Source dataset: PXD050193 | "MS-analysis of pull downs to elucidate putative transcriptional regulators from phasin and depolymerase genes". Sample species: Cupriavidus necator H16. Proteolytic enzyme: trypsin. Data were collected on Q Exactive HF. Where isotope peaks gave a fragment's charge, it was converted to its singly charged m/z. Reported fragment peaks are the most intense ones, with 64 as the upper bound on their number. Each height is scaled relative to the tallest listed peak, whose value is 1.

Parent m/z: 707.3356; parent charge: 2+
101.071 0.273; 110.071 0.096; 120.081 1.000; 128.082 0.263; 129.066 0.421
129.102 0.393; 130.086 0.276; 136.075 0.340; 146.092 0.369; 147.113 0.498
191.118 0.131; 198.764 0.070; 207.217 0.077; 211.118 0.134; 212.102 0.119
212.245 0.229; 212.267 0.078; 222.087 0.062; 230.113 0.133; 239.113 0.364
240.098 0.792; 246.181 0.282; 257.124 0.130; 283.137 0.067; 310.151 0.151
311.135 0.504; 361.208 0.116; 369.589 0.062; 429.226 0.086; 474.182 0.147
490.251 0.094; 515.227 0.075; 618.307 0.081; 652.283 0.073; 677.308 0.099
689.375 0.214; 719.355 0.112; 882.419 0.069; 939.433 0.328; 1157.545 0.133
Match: QQAFGYTQEDVK
Chance of being right: 0.99
Chemical formula: C62H92N16O22
Error: -0.4 ppm
Intensity explained: 73%
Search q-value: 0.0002
From protein: Glutamate synthase [NADPH] large chain (gltB1, Q0K672)
Position in protein: 498-509
Protein's organism: Cupriavidus necator
Observed mass: 1412.657 Da
Residues whose order the peaks leave open: A3-F4
Peak identities: 147.113 y(1)+; 246.181 y(2)+; 361.208 y(3)+; 490.251 y(4)+; 618.307 y(5)+; 719.355 y(6)+; 882.419 y(7)+; 939.433 y(8)+; 1157.545 y(10)+; 257.124 b(2)+; 129.102 y(1)-H2O+; 130.086 y(1)-NH3+; 239.113 b(2)-H2O+; 240.098 b(2)-NH3+; 310.151 b(3)-H2O+; 311.135 b(3)-NH3+; 515.227 b(5)-NH3+; 677.308 b(6)-H2O+; 101.071 a(1)+; 212.102 int TQ-H2O; 230.113 int TQ; 474.182 int TQED; 120.081 immonium F; 136.075 immonium Y